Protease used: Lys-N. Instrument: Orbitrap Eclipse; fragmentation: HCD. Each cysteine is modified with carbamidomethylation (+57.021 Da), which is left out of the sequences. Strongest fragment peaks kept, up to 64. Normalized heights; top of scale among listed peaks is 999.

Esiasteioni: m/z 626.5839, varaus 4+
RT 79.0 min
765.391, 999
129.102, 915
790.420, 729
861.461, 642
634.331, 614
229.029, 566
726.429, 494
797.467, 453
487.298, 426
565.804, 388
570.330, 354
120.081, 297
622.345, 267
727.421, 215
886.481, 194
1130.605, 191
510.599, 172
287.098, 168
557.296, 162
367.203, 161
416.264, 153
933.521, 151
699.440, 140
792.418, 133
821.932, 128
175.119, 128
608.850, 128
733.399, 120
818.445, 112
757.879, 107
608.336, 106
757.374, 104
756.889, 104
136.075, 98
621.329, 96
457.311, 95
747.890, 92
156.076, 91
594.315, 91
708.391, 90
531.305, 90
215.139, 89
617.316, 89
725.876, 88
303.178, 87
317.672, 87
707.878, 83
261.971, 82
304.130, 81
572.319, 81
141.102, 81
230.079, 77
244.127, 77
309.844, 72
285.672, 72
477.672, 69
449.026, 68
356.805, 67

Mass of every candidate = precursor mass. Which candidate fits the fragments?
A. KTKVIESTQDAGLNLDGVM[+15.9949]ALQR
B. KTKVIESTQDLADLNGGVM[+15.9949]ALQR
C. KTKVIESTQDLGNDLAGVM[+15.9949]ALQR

The answer is KTKVIESTQDLGNDLAGVM[+15.9949]ALQR, option C. Series b and y, matched ions: 14 for A, 15 for B and 20 for C.

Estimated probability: 0.99
Assignments: 765.391 b14^2+ | 790.420 y7 | 861.461 y8 | 634.331 y5 | 797.467 y8-64 | 487.298 y4 | 565.804 b10^2+ | 570.330 y5-64 | 622.345 b11^2+ | 1130.605 b10 | 510.599 b14^3+ | 287.098 int(GND) | 557.296 b10-17^2+ | 367.203 y6^2+ | 416.264 y3 | 699.440 b6 | 792.418 y22^3+ | 821.932 b15^2+ | 175.119 y1 | 733.399 y6 | 756.889 b14-17^2+ | 457.311 b4 | 617.316 y5-17 | 303.178 y2 | 317.672 y5^2+ | 707.878 b13^2+ | 304.130 int(GVM[+15.9949]) | 230.079 int(ND) | 285.672 y5-64^2+